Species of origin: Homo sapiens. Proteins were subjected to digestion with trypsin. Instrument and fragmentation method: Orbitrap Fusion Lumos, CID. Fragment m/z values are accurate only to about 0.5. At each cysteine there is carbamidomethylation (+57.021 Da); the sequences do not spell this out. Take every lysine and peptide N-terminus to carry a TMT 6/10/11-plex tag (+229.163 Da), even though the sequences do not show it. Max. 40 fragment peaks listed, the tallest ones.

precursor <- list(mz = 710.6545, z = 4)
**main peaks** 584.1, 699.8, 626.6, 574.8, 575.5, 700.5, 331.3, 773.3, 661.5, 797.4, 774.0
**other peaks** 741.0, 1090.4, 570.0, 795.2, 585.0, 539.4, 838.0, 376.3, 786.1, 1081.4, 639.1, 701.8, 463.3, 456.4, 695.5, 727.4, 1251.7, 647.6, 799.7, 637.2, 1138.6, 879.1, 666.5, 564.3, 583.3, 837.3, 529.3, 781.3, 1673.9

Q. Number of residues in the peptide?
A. Number of residues: 22.

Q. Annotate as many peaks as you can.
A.
- y(1), 376.3
- y(2), 463.3
- y(3), 564.3
- y(4), 661.5
- y(4)^2, 331.3
- y(9)^2, 584.1
- y(12)^2, 795.2
- b(2), 456.4
- b(4), 666.5
- b(5), 781.3
- b(9)^2, 570.0
- b(10), 1251.7
- b(10)^2, 626.6
- b(11)^2, 699.8
- b(12)^2, 773.3
- b(13), 1673.9
- b(18)^2, 1090.4
- y(12)-H2O^2, 786.1
- b(18)-H2O^2, 1081.4

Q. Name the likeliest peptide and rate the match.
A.
* LLPIDGANDLFFQPPPLTPTSK [99%]

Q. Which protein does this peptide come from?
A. Protein O-GlcNAcase (OGA, O60502), residues 692 to 713.

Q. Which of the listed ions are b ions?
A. b2, b4, b5, b9, b10, b11, b12, b13 and b18.

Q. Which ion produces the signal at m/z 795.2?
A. That peak, m/z 795.2, is y(12)^2: the last 12 residues (FFQPPPLTPTSK), charge 2+.

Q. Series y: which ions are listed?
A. y1, y2, y3, y4, y9 and y12.